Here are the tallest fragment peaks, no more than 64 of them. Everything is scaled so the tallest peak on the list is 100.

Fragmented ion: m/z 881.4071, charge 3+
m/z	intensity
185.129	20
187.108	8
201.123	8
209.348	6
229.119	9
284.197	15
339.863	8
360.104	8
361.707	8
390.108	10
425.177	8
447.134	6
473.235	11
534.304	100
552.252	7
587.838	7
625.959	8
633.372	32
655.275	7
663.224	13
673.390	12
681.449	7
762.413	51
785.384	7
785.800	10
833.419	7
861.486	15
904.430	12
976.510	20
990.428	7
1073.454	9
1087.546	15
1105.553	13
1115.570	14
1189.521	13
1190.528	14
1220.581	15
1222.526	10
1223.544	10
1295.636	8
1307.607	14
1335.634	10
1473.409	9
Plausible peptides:
* ALVFELC(+57.02)C(+57.02)NDLSDEDVEVPYVR: very high
Calculated monoisotopic mass: 2641.2040 Da
Precursor error: -1.7 ppm
Cleavages seen: 13 of 21
Protein: E1 ubiquitin-activating enzyme (uba1, A0A671UQN0)
Location: 1065-1086
Organism: Sparus aurata
Precursor neutral mass: 2641.199 Da
Residues whose order the peaks leave open: A1-L2, F4-L6, C8-D10, P19-R22
Peak labels:
b2	185.129
internal LS	201.123
internal DL	229.119
b3	284.197
internal DED	360.104
internal C(+57.02)ND	390.108
internal SDED	447.134
y4	534.304
y5	633.372
b6	673.390
y6	762.413
b7	833.419
y7	861.486
y8	976.510
y9-H2O	1087.546
y9	1105.553
y10	1220.581
b10	1222.526
y11	1307.607

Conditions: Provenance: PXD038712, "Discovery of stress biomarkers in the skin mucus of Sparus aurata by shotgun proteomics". Sample origin: Sparus aurata. Recorded for this sample: material: skin mucus; treatment: hypoxia. Proteins were cut into peptides with trypsin. Data acquired on Q Exactive.